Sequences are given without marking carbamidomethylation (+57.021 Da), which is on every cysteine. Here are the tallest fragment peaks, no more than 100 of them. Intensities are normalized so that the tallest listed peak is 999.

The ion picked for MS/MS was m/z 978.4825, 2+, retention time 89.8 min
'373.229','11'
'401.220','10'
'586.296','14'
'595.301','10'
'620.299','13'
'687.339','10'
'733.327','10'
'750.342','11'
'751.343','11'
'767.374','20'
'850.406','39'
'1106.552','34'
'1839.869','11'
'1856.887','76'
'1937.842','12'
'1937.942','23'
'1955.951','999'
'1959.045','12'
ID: VPGFGQTYPLEFLDMNK
Confidence in the match: 0.90
Calculated mass: 1954.9499 Da; Mass error: +0.3 ppm; Share of listed intensity explained: 93%; Bond coverage: 7 of 16; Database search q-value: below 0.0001; Neutral mass: 1954.950 Da; Order taken from the database: P2-F4, G5-Q6, P9-E11, L13-K17
Peak annotations: 401.220: b(4)+; 586.296: b(6)+; 620.299: y(5)+; 687.339: b(7)+; 750.342: y(6)-NH3+; 767.374: y(6)+; 850.406: b(8)+; 1106.552: y(9)+; 1839.869: y(16)-NH3+; 1856.887: y(16)+; 1955.951: parent+

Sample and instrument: Digested with trypsin. Acquisition instrument: timsTOF Pro.